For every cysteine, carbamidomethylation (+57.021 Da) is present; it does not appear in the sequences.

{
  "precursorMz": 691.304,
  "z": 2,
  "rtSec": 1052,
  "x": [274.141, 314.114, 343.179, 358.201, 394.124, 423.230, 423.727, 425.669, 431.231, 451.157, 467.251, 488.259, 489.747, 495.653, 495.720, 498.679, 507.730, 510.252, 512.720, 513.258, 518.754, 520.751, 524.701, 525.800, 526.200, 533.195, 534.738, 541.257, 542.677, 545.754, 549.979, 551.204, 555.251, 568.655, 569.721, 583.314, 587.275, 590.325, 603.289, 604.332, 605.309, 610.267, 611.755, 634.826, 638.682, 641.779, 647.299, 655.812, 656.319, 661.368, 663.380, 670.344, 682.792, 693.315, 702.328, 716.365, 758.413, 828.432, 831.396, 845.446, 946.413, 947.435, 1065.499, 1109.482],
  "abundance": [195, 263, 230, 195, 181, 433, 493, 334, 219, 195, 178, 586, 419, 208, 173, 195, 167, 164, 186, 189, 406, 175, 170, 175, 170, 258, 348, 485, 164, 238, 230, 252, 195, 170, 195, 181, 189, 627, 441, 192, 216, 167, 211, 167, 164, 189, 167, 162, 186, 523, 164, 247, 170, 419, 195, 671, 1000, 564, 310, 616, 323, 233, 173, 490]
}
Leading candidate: SGQYDDLDGAANR
Chance of being right: 0.99
Lower-ranked matches: nothing close
Modified residues: none | Calculated mass: 1380.5906 Da | Matched intensity: 25% | Bonds covered: 7 of 12 | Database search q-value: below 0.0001 | Protein match: CcoS, cytochrome oxidase maturation protein (ccoS, Q57F04) | Protein positions: 28-40 | Taxon: Brucella abortus
Labelled peaks: 343.179 = y3-NH3, 394.124 = int(YDD), 431.231 = y4, 488.259 = y5, 533.195 = b5-H2O, 551.204 = b5, 555.251 = y10 2+, 603.289 = y6, 610.267 = y11-H2O 2+, 682.792 = precursor-NH3 2+, 716.365 = y7, 831.396 = y8, 946.413 = y9, 1109.482 = y10

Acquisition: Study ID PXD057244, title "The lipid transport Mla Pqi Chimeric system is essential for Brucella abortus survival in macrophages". The sample derives from Brucella abortus. Experimental condition: material: cell lysate; extract: Strep-tag affinity pull-down of MpcA (MagStrep XT beads). Proteins were proteolysed with trypsin. Acquisition instrument: timsTOF Pro.